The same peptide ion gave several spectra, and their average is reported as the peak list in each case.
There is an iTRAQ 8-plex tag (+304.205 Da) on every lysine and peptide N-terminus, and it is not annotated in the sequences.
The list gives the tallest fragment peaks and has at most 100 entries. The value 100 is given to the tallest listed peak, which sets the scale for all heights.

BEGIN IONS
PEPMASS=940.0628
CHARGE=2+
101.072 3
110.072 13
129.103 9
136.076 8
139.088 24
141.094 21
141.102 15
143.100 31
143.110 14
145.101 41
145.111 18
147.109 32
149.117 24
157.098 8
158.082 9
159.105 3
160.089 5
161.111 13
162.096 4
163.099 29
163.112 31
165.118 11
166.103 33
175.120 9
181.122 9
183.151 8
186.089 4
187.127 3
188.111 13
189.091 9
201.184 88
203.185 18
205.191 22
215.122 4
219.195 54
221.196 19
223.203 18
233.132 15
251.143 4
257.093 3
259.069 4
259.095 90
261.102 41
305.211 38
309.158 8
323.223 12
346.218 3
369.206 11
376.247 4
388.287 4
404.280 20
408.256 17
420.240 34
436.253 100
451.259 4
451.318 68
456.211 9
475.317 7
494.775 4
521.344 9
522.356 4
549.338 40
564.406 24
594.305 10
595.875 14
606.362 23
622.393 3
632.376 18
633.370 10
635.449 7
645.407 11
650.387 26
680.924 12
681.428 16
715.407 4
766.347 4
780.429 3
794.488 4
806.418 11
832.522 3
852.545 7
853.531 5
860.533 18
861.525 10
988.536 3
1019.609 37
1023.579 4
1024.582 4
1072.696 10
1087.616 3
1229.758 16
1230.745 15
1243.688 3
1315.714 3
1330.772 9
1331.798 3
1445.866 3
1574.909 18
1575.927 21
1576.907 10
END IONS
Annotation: 305.211 (cleaved tag) | 408.256 (a1) | 436.253 (b1) | 451.318 (y1) | 456.211 (internal-PGATE) | 521.344 (a2) | 522.356 (a2 isotope) | 549.338 (b2) | 564.406 (y2) | 606.362 (y9-H2O^2) | 622.393 (a3) | 632.376 (b3-H2O) | 633.370 (b3-H2O isotope) | 650.387 (b3) | 794.488 (y4) | 832.522 (a5) | 860.533 (b5) | 861.525 (b5 isotope) | 1019.609 (y7) | 1229.758 (y9) | 1230.745 (y9 isotope) | 1315.714 (b10) | 1330.772 (y10) | 1331.798 (y10 isotope)
Candidates: {"MITPLPGATELK": "near certain, 99%"}
Modified residues: only the fixed ones
Explained intensity: 31%
Bond coverage: 7 of 11
Taxon: Escherichia coli

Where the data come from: The sample was obtained from Escherichia coli. Fragmentation | HCD.